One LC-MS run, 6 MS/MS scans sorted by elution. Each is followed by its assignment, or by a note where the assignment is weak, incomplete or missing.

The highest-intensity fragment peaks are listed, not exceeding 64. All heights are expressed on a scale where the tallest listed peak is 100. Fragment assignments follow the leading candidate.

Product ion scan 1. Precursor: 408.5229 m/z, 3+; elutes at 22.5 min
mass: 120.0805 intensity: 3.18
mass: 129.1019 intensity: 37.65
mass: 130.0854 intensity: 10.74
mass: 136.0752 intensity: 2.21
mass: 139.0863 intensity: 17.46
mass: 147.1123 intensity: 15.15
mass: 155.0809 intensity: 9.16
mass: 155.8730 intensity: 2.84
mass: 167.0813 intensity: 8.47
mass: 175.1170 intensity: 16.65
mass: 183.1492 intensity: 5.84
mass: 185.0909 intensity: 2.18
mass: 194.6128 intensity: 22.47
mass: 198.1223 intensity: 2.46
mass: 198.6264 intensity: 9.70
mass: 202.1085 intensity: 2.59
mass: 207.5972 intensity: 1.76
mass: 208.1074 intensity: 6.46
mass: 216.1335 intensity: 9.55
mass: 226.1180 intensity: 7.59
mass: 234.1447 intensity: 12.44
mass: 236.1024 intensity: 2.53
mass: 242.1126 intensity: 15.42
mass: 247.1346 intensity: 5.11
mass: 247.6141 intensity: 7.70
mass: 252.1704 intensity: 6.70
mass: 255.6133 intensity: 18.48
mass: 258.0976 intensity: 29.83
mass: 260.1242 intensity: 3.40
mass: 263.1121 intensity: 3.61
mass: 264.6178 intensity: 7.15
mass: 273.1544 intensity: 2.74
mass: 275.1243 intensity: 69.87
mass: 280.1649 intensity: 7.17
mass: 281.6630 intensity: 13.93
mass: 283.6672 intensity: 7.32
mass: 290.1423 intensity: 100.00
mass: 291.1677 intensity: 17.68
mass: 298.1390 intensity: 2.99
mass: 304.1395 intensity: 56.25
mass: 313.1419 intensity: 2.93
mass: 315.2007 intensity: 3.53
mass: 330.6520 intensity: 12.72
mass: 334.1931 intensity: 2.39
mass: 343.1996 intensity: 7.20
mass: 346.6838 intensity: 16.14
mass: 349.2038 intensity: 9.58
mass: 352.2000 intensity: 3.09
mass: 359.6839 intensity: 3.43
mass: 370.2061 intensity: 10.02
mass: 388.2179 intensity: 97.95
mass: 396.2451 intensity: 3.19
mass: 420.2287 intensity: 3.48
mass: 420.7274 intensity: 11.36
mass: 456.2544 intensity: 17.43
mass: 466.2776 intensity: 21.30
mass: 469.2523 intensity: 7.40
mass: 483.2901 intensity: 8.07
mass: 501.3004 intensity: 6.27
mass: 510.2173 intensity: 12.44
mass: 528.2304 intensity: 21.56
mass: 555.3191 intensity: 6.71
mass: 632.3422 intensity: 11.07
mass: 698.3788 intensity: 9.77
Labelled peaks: {"y1": 147.1123, "y2": 234.1447, "y3": 291.1677, "y4": 388.2179, "y4 2+": 194.6128, "y5": 501.3004, "b2": 275.1243, "y1-H2O": 129.1019, "y1-NH3": 130.0854, "y2-H2O": 216.1335, "y3-H2O": 273.1544, "y4-H2O": 370.2061, "y5-H2O": 483.2901, "y7-H3PO4 2+": 334.1931, "b5-H3PO4": 528.2304, "b5-H3PO4 2+": 264.6178, "b6-H3PO4 2+": 313.1419, "internal PGS": 242.1126}
Candidate: HHPSS(+79.97)PLPGSK, likely, 80%; or HHPS(+79.97)SPLPGSK, long shot, 20%
Organism: Homo sapiens

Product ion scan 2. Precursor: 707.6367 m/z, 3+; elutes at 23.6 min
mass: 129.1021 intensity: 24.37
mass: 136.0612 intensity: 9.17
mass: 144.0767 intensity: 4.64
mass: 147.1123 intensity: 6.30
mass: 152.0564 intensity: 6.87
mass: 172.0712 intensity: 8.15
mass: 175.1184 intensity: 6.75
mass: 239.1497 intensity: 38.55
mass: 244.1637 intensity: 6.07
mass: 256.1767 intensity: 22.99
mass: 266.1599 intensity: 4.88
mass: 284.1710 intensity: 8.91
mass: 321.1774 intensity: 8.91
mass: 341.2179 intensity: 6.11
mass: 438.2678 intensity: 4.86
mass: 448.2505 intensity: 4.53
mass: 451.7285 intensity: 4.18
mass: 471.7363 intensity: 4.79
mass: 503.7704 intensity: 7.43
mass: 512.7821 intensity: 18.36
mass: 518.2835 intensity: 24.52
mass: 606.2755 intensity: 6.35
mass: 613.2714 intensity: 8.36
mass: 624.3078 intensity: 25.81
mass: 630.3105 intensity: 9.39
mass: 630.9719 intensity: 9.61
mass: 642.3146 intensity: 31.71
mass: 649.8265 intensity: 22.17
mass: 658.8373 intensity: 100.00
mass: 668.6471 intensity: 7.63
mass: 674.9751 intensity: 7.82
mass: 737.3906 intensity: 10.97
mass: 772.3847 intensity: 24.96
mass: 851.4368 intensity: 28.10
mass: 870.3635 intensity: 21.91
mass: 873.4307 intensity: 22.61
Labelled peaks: {"y1": 147.1123, "y2": 284.1710, "y4": 518.2835, "y7": 870.3635, "b2": 256.1767, "y1-H2O": 129.1021, "y2-H2O": 266.1599, "y7-H3PO4": 772.3847, "y8-H3PO4": 873.4307, "b2-NH3": 239.1497, "b6-H3PO4": 624.3078, "b7-H3PO4": 737.3906, "b8-H3PO4": 851.4368, "parent-H3PO4 3+": 674.9751}
Candidate: VRPSS(+79.97)DLNNSTGQS(+79.97)PHHK, toss-up, 55%; or VRPS(+79.97)SDLNNSTGQS(+79.97)PHHK, toss-up, 40%
Organism: Homo sapiens

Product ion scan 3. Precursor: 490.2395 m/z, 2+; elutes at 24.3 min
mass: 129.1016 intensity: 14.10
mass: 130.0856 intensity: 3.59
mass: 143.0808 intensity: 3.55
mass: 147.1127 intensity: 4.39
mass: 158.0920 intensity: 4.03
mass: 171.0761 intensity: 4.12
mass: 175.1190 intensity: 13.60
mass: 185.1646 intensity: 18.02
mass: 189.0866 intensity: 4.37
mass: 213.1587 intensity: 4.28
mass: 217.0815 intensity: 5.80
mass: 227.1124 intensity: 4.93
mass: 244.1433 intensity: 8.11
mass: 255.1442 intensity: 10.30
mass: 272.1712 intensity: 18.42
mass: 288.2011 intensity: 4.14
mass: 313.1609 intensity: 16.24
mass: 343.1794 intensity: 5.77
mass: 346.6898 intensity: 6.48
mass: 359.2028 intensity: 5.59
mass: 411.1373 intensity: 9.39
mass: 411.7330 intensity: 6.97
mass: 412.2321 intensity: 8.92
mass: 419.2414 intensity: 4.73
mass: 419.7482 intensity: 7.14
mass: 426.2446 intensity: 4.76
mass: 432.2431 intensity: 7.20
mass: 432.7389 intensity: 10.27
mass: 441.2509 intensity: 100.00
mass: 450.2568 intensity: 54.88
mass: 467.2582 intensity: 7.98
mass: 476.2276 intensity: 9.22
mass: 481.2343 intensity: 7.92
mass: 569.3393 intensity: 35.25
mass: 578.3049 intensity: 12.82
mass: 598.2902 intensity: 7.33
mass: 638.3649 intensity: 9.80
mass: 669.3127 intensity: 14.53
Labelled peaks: {"y1": 175.1190, "y2": 272.1712, "y3": 359.2028, "y5": 569.3393, "b2": 244.1433, "b3": 411.1373, "y1-NH3": 158.0920, "y2-NH3": 255.1442, "y6-H3PO4": 638.3649, "b2-NH3": 227.1124, "b3-H3PO4": 313.1609, "parent-H3PO4 2+": 441.2509, "parent-H2O 2+": 481.2343}
Candidate: SRS(+79.97)PLSPR, near certain, 99%
Monoisotopic mass: 978.4648 Da; Backbone bonds with an ion: 5 of 7; Organism: Homo sapiens

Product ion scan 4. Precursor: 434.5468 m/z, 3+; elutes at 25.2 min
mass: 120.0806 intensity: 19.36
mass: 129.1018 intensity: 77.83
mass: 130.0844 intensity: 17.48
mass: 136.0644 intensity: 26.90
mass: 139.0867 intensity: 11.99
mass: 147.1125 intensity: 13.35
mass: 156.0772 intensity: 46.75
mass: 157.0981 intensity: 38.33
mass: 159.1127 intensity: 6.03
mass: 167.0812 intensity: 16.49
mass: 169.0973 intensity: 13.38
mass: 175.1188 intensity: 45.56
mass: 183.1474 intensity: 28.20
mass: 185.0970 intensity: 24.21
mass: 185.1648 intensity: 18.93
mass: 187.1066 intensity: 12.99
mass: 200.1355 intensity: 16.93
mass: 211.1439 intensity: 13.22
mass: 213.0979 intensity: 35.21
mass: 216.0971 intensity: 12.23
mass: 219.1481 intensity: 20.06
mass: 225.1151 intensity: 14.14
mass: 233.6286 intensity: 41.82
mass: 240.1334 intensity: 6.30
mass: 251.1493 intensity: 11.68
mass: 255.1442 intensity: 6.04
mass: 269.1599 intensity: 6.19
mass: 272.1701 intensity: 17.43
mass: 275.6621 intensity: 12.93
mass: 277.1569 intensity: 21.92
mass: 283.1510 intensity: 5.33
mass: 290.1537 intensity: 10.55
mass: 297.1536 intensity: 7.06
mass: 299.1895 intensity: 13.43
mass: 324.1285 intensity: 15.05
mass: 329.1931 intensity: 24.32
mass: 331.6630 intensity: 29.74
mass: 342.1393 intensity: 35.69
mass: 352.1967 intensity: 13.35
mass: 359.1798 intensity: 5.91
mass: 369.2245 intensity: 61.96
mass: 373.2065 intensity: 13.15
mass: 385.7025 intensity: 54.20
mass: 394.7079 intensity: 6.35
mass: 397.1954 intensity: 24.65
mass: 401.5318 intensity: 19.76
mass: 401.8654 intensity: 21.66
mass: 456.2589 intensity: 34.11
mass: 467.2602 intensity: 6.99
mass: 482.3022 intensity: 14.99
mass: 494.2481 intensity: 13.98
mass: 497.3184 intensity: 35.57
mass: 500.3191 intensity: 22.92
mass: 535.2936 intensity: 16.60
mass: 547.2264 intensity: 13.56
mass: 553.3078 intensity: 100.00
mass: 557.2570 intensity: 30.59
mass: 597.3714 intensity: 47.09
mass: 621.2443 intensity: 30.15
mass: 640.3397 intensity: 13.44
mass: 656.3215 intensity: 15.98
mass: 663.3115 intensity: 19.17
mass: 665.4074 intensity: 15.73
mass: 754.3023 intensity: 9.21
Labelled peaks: {"y1": 175.1188, "y2": 272.1701, "y3": 369.2245, "y4": 456.2589, "y5": 553.3078, "y5 2+": 277.1569, "y6": 640.3397, "b2": 200.1355, "y2-NH3": 255.1442, "y3-NH3": 352.1967, "y5-H2O": 535.2936, "b3-H3PO4": 269.1599, "b5-H3PO4": 467.2602, "b5-H2O": 547.2264}
Candidate: AKS(+79.97)PTPSPSPPR, likely, 80%; or AKSPT(+79.97)PSPSPPR, long shot, 15%
Organism: Homo sapiens

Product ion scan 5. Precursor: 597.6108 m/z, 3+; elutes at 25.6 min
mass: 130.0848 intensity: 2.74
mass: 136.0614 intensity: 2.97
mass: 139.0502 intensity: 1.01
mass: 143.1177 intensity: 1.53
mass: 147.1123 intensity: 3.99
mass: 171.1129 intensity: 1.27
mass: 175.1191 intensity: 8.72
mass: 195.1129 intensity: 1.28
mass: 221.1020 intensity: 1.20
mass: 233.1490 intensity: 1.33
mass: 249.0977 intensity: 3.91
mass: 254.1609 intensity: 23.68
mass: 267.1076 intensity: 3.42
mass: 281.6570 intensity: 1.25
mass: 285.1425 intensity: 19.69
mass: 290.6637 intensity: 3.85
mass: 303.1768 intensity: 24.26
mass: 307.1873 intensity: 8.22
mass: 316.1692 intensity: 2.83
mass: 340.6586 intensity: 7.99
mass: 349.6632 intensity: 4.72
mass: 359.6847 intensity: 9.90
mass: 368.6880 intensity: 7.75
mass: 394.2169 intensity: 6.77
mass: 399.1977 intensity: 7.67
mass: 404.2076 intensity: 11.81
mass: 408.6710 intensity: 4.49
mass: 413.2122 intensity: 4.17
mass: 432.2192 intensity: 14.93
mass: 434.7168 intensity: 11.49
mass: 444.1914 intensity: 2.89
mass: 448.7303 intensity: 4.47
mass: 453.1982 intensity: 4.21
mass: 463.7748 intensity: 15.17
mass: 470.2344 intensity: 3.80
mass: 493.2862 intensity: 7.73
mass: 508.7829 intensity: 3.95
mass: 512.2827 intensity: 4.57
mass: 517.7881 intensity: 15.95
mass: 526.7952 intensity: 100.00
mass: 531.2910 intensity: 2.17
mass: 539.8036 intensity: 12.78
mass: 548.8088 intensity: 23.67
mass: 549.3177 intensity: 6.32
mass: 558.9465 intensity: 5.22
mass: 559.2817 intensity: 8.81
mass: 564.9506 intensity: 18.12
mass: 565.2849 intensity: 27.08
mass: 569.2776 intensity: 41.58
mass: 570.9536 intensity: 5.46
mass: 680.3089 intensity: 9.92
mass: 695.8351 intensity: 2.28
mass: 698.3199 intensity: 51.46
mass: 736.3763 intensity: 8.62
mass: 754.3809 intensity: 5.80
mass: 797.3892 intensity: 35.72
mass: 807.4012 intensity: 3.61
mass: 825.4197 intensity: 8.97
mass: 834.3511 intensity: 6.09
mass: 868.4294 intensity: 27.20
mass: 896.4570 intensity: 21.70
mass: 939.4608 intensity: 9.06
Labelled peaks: {"y1": 175.1191, "y2": 303.1768, "y3": 432.2192, "y4": 569.2776, "y4 2+": 285.1425, "y5": 698.3199, "y5 2+": 349.6632, "y6": 797.3892, "y6 2+": 399.1977, "y7": 868.4294, "y7 2+": 434.7168, "y8": 939.4608, "y8 2+": 470.2344, "b2": 254.1609, "b13 2+": 680.3089, "y5-H2O 2+": 340.6586, "b3-H2O": 307.1873, "b4-H3PO4": 394.2169, "b5-H3PO4": 493.2862, "b6-H3PO4 2+": 290.6637, "b8-H3PO4": 754.3809, "b8-H2O": 834.3511, "b9-H3PO4": 825.4197, "b9-H3PO4 2+": 413.2122, "b9-H2O 2+": 453.1982, "b10-H3PO4": 896.4570, "b10-H3PO4 2+": 448.7303, "b14-H3PO4 2+": 695.8351, "parent-H3PO4 3+": 564.9506, "internal AV-CO": 143.1177, "internal AV": 171.1129, "internal EH-H2O": 249.0977, "internal EH": 267.1076, "parent-H3PO4 3+ iso1": 565.2849}
Candidate: RPAS(+79.97)VSSSAAVEHEQR, likely, 80%; or RPASVS(+79.97)SSAAVEHEQR, long shot, 15%
Organism: Homo sapiens

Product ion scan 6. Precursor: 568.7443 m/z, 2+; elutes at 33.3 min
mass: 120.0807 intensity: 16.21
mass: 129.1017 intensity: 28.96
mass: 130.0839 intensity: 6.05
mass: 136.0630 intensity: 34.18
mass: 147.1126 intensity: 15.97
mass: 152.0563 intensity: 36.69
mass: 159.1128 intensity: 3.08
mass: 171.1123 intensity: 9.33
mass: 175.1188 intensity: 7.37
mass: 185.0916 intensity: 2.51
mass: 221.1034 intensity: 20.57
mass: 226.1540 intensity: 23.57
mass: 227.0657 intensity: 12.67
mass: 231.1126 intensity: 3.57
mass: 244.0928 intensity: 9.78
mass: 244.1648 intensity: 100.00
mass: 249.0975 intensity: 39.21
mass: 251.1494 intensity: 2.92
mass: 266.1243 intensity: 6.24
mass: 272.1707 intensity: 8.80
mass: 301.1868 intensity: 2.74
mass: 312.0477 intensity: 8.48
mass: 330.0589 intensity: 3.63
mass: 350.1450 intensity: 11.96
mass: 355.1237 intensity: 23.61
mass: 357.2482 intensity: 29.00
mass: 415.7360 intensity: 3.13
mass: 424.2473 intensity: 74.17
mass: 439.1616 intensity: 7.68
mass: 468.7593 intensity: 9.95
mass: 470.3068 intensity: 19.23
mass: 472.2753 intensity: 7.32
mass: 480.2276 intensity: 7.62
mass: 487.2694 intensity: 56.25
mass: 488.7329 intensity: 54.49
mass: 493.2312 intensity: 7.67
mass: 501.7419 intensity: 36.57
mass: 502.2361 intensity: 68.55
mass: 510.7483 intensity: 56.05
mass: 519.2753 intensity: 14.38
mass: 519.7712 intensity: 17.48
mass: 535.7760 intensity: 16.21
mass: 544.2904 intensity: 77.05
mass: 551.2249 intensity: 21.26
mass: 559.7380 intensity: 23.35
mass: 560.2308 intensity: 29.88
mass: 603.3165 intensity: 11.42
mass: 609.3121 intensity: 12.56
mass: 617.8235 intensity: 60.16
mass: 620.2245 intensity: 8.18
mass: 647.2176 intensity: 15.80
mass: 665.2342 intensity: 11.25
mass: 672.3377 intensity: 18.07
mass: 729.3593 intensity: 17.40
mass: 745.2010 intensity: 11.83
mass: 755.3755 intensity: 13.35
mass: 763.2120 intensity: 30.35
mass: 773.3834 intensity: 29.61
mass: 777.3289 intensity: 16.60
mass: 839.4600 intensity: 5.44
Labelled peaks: {"y1": 147.1126, "y2": 244.1648, "y3": 357.2482, "y4": 472.2753, "y5": 603.3165, "b2": 266.1243, "y1-H2O": 129.1017, "y1-NH3": 130.0839, "y2-H2O": 226.1540, "y6-H3PO4": 672.3377, "y7-H3PO4": 773.3834, "b2-NH3": 249.0975, "b3-NH3": 350.1450, "b6-NH3": 763.2120, "parent-H2O 2+": 559.7380, "parent-NH3 2+": 560.2308}
Candidate: QHTS(+79.97)MDLPK, near certain, 98%
Monoisotopic mass: 1135.4733 Da; Backbone bonds with an ion: 6 of 8; Organism: Homo sapiens

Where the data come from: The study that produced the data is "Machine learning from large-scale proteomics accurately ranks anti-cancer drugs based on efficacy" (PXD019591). The sample analysed here came from Homo sapiens. Proteomic and phosphoproteomic profiling of a panel of AML, esophageal and hepatocellular carcinoma cell lines, each grown in three independent cultures, to train a machine learning model that ranks anti-cancer drugs by efficacy. Runs are basal profiles without drug treatment. Proteins were digested with trypsin. MS/MS acquired on Q Exactive Plus.